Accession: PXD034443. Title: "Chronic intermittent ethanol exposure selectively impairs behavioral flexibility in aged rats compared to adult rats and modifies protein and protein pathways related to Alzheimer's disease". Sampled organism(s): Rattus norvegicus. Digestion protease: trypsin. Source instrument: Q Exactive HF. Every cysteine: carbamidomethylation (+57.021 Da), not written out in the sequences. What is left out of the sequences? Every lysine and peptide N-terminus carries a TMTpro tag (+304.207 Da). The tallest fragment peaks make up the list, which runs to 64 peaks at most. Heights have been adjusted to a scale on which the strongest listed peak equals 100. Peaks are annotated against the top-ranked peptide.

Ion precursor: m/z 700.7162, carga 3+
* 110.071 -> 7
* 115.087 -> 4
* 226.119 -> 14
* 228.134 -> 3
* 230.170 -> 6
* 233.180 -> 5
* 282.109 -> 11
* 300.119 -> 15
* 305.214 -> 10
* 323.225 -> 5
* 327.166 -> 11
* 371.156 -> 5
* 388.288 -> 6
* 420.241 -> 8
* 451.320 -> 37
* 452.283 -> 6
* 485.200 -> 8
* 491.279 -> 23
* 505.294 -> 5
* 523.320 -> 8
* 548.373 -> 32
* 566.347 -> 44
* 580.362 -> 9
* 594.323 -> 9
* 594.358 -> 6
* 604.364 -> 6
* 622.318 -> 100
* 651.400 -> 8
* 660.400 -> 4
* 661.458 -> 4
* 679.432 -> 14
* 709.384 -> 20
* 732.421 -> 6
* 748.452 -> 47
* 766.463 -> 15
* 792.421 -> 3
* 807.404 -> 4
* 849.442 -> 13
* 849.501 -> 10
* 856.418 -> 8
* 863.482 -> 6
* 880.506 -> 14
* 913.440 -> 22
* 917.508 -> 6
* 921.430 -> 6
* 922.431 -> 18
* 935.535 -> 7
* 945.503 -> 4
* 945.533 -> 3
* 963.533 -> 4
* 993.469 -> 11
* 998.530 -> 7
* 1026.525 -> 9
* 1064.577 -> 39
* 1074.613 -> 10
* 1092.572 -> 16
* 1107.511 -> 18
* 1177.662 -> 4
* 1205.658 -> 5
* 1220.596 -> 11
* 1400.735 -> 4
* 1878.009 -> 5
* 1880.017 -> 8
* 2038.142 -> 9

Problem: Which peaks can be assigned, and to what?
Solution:
m/z 748.452: y4
m/z 451.320: y1
m/z 913.440: b6
m/z 709.384: b4
m/z 849.442: b6-CH4SO
m/z 327.166: int. PQT
m/z 1074.613: y7
m/z 849.501: y5
m/z 305.214: whole tag
m/z 1026.525: b7
m/z 580.362: y2
m/z 856.418: b5
m/z 651.400: y3
m/z 523.320: b2
m/z 998.530: a7
m/z 594.358: b3
m/z 452.283: b1
m/z 792.421: b5-CH4SO

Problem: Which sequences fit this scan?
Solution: FAADM[Oxidation]GIPQTPAEK (prob. 99%)

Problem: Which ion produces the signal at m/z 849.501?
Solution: The m/z 849.501 peak is y5, meaning the last 5 residues (TPAEK), charge 1+.

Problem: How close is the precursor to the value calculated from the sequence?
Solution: The error is +2.4 ppm relative to the theoretical m/z of 700.7146.

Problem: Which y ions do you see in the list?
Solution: y1, y2, y3, y4, y5 and y7.